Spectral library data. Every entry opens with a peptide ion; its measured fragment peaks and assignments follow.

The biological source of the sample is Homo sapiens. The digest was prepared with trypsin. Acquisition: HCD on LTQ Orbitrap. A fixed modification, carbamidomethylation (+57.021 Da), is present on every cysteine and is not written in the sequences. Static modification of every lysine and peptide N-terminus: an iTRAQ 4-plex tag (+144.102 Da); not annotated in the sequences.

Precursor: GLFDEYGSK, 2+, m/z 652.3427
<101.088, 19>
<103.054, 9>
<112.075, 6>
<113.107, 5>
<120.081, 22> imm F
<130.065, 9>
<130.086, 6>
<136.076, 15> imm Y
<141.102, 5>
<143.081, 6>
<145.108, 33> tag ion
<167.081, 7>
<167.092, 8>
<169.133, 6>
<171.076, 9>
<173.520, 12>
<174.135, 35> a1
<175.119, 10>
<195.077, 6>
<202.130, 47> b1
<226.118, 8>
<246.194, 6>
<250.171, 7>
<261.154, 8>
<287.221, 24> a2
<291.215, 91> y1
<301.198, 8>
<303.178, 6>
<315.215, 28> b2
<348.237, 9>
<360.236, 8> y2-H2O
<362.251, 7>
<378.248, 42> y2
<388.267, 17>
<390.283, 9>
<392.262, 7>
<400.230, 8>
<402.246, 10>
<404.301, 30>
<412.255, 8>
<417.260, 8> y3-H2O
<428.226, 7>
<434.289, 43> a3
<435.268, 100> y3
<443.273, 9>
<445.286, 10>
<455.274, 8>
<457.278, 13>
<462.284, 26> b3
<485.284, 10>
<488.283, 7>
<577.311, 100> b4
<598.333, 65> y4
<643.333, 11> p-H2O 2+
<662.328, 10>
<663.328, 10>
<678.356, 8> a5
<683.381, 7>
<693.370, 8>
<706.352, 28> b5
<709.362, 25> y5-H2O
<727.374, 56> y5
<842.407, 14> y6
<1159.573, 6>
Assignment confidence: confident, 99%

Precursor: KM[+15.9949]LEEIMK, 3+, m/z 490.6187
<101.088, 13>
<110.071, 3>
<120.081, 4>
<136.076, 4>
<145.109, 24> tag ion
<163.119, 3>
<167.093, 3>
<169.133, 3>
<175.119, 6>
<195.159, 17>
<209.157, 15> b1 2+
<228.182, 7>
<236.678, 4>
<246.193, 5>
<250.675, 10>
<282.674, 5> b2 2+
<291.215, 62> y1
<293.220, 26>
<301.200, 5>
<307.217, 16>
<325.219, 8>
<339.216, 8> b3 2+
<348.237, 3>
<357.741, 9>
<371.738, 49>
<385.240, 3>
<388.267, 5>
<389.740, 7>
<392.265, 3>
<402.246, 6>
<403.737, 23> b4 2+
<417.306, 4> b1
<421.254, 3>
<422.255, 100> y2
<422.763, 3>
<424.253, 4>
<427.254, 3>
<436.260, 59>
<445.926, 4>
<449.238, 3>
<454.262, 5>
<457.281, 3>
<459.254, 3> b5-H2O 2+
<463.283, 24>
<468.259, 29> b5 2+
<468.952, 4>
<469.286, 98> p-CH4SO 3+
<478.804, 5>
<484.615, 9> p-H2O 3+
<485.613, 3>
<492.802, 12>
<500.343, 7> b2-CH4SO
<511.302, 3>
<524.800, 5> b6 2+
<535.339, 30> y3
<613.427, 3> b3-CH4SO
<631.375, 14>
<646.371, 10> y4-H2O
<663.373, 10>
<664.381, 25> y4
<742.470, 5> b4-CH4SO
<775.414, 3> y5-H2O
<793.425, 7> y5
<871.513, 7> b5-CH4SO
Assignment confidence: confident, 99%

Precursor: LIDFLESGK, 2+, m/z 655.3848
<101.087, 10>
<103.054, 33>
<110.071, 9>
<120.081, 85> imm F
<130.065, 12>
<132.080, 6>
<136.075, 7>
<141.101, 6>
<145.108, 37> tag ion
<167.081, 21>
<169.096, 7>
<173.520, 7>
<199.107, 19>
<212.139, 14>
<224.102, 7>
<227.103, 28>
<228.182, 9>
<258.194, 7> b1
<264.134, 14>
<266.150, 6>
<291.215, 61> y1
<301.199, 20>
<327.148, 8>
<340.186, 7>
<348.235, 15> y2
<349.186, 8>
<355.142, 9>
<370.256, 14>
<379.261, 24>
<386.254, 7>
<388.266, 58>
<390.283, 8>
<404.299, 8>
<427.788, 100>
<428.216, 8>
<430.242, 7>
<435.269, 39> y3
<467.309, 31>
<479.278, 12>
<486.304, 56> b3
<495.237, 8>
<501.322, 9>
<509.260, 10>
<523.235, 12>
<535.273, 17>
<546.301, 8> y4-H2O
<553.284, 19>
<564.312, 14> y4
<566.312, 9>
<568.287, 15>
<578.270, 7>
<602.344, 9>
<618.371, 7>
<626.284, 6>
<633.372, 11> b4
<637.308, 11>
<644.293, 22>
<677.396, 12> y5
<715.420, 13>
<743.346, 7>
<752.373, 11>
<757.513, 12>
<824.457, 14> y6
<854.569, 16>
Assignment confidence: confident, 99%

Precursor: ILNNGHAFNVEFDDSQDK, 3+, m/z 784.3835
<101.088, 12>
<103.054, 14>
<110.071, 38> imm H
<120.081, 34> imm F
<127.086, 6>
<129.065, 7>
<129.102, 8>
<130.065, 15>
<132.081, 14>
<136.076, 22>
<141.102, 11>
<142.064, 6>
<145.108, 35> tag ion
<158.092, 6>
<159.091, 7>
<163.119, 7>
<167.081, 7>
<167.093, 17>
<169.096, 7>
<169.133, 7>
<175.118, 9>
<183.148, 8>
<226.118, 7>
<246.193, 7>
<291.214, 100> y1
<348.238, 15>
<362.252, 6>
<373.699, 6>
<374.714, 9>
<383.227, 19>
<387.736, 12>
<388.267, 21>
<397.225, 21> b6 2+
<402.247, 15>
<404.299, 12>
<405.258, 8>
<407.730, 14>
<408.232, 19>
<420.258, 11>
<428.757, 6>
<430.240, 29>
<432.745, 8> b7 2+
<435.234, 6>
<443.272, 8>
<452.258, 13>
<457.289, 10>
<458.272, 8>
<461.322, 8>
<476.333, 6>
<485.320, 8> b3
<485.755, 12>
<486.257, 17>
<495.305, 14>
<503.295, 10>
<557.282, 6>
<563.298, 11> b9 2+
<594.303, 8>
<621.332, 12> y4
<653.412, 6>
<656.383, 26> b5
<677.357, 6> b11 2+
<709.333, 7>
<736.359, 6> y5
<749.393, 22>
Assignment confidence: confident, 99%

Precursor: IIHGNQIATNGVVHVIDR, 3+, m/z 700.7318
<101.088, 19>
<103.054, 18>
<110.071, 45> imm H
<120.081, 82>
<129.065, 7>
<136.076, 65>
<145.109, 40> tag ion
<163.119, 14>
<167.092, 14>
<175.119, 19> y1
<177.102, 7>
<181.061, 11>
<186.091, 7>
<209.055, 10>
<225.098, 8>
<226.082, 12>
<228.183, 10>
<231.112, 8>
<254.672, 16> b3 2+
<258.193, 8> b1
<258.637, 7>
<287.149, 26>
<288.134, 8>
<291.215, 67>
<315.659, 38>
<325.210, 8>
<340.203, 24> b5 2+
<348.717, 14>
<353.205, 51>
<371.204, 10>
<371.278, 11> b2
<375.196, 45>
<388.231, 36>
<395.721, 13> b6-NH3 2+
<403.228, 11> y3
<404.233, 32> b6 2+
<405.258, 70>
<416.225, 6>
<430.712, 66>
<466.248, 7>
<480.343, 10> a3
<488.274, 15>
<502.299, 19> y4
<504.326, 32>
<508.336, 7> b3
<516.267, 17>
<564.325, 8>
<573.289, 13>
<591.358, 62>
<625.875, 7>
<630.311, 58>
<632.849, 6>
<634.384, 100>
<639.358, 22> y5
<679.408, 10>
<680.401, 8>
<691.898, 33>
<704.442, 16>
<727.416, 39>
<738.427, 13> y6
<749.385, 16>
<777.381, 15>
<808.461, 7>
<860.417, 23>
Assignment confidence: confident, 99%